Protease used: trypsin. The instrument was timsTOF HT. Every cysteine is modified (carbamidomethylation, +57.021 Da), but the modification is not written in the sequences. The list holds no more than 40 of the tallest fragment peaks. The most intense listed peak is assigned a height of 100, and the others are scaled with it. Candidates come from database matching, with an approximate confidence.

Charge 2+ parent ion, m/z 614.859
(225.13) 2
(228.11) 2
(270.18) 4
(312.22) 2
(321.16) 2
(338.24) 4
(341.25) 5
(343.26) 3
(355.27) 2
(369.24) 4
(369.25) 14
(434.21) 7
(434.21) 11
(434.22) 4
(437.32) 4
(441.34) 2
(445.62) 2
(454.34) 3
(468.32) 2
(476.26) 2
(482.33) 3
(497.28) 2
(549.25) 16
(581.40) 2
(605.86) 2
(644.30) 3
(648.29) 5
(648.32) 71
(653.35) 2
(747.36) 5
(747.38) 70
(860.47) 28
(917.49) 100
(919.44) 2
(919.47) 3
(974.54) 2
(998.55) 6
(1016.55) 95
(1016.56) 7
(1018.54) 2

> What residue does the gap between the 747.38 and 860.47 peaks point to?
Observed 113.09, residue mass 113.08, matched to leucine or isoleucine (L/I).

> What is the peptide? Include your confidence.
LVVGLVVDQMR
Confidence: confident

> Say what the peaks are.
270.18 is VGL internal | 312.22 is b3 | 341.25 is a4 | 369.25 is b4 | 434.21 is y3 | 454.34 is a5 | 482.33 is b5 | 549.25 is y4 | 581.40 is b6 | 648.32 is y5 | 747.38 is y6 | 860.47 is y7 | 917.49 is y8 | 998.55 is y9-H2O | 1016.56 is y9